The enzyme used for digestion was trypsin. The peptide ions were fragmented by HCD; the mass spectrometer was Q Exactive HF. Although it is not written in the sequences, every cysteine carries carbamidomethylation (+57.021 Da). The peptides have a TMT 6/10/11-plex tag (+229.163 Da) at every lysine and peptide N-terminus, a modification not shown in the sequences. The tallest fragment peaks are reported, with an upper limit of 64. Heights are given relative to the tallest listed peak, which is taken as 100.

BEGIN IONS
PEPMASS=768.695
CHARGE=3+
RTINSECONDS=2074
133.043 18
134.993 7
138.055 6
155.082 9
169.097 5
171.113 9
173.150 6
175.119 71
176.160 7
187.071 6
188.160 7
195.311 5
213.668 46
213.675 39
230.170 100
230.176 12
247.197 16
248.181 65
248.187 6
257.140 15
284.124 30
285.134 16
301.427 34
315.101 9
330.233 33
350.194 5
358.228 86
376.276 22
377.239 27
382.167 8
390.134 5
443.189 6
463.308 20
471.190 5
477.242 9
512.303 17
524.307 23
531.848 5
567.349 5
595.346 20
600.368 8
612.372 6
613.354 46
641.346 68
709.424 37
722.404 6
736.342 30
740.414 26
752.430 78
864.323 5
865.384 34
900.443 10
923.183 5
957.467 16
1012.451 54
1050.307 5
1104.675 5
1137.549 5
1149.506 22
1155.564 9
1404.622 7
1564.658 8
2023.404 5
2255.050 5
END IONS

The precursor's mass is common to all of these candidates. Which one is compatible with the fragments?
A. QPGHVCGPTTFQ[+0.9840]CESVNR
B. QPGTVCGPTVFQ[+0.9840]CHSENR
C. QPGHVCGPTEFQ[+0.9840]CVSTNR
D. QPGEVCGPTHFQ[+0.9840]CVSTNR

D
Count of matched b and y ions: 3 for A, 4 for B, 7 for C and 15 for D.

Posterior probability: 0.98
Interpreted peaks: 230.17 -> whole tag; 358.23 -> b1; 175.12 -> y1; 641.35 -> b4; 1012.45 -> y8; 613.35 -> a4; 865.38 -> y7; 330.23 -> a1; 284.12 -> internal PGE; 736.34 -> y6; 740.41 -> b5; 1149.51 -> y9; 133.04 -> imm(C(cam)); 512.30 -> b3; 957.47 -> b7; 900.44 -> b6; 1155.56 -> b9; 477.24 -> y4; 1564.66 -> y13; 1404.62 -> y12; 722.40 -> b5-H2O; 1137.55 -> b9-H2O